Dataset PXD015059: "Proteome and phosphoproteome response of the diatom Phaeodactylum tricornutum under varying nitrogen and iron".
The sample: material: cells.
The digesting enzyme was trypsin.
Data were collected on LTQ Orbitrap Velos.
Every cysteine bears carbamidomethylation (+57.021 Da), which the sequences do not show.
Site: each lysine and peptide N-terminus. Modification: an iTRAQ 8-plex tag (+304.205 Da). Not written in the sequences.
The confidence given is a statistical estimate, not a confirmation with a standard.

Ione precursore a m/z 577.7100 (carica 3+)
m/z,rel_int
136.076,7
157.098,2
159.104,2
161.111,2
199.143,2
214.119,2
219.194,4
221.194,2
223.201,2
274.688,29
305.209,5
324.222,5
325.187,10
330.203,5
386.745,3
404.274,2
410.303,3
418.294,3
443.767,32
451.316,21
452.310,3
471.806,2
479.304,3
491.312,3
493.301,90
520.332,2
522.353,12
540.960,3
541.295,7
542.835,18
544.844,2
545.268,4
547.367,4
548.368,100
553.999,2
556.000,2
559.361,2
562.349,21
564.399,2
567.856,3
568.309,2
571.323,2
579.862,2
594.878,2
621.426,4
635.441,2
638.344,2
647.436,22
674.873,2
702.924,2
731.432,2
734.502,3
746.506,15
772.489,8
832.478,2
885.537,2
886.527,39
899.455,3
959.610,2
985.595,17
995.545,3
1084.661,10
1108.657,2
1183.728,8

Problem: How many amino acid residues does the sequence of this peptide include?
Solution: It has 11 residues.

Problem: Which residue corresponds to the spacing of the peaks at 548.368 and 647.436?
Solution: A difference of 99.068 is observed; it matches valine (V), residue mass 99.068.

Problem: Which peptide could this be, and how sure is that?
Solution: SVAPINVVVPK
Match probability: 99%

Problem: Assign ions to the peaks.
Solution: 199.143 (internal VV) | 214.119 (internal NV) | 274.688 (y2++) | 305.209 (whole tag) | 324.222 (y3++) | 325.187 (internal PIN) | 451.316 (y1) | 491.312 (b2) | 548.368 (y2) | 562.349 (b3) | 647.436 (y3) | 746.506 (y4) | 772.489 (b5) | 886.527 (b6) | 959.610 (y6) | 985.595 (b7) | 1084.661 (b8) | 1183.728 (b9)

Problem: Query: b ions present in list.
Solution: b2, b3, b5, b6, b7, b8 and b9.

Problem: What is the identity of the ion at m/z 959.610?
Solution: The ion y6 accounts for m/z 959.610: the last 6 residues (NVVVPK), charge 1+.

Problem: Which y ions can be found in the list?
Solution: y1, y2, y3, y4 and y6.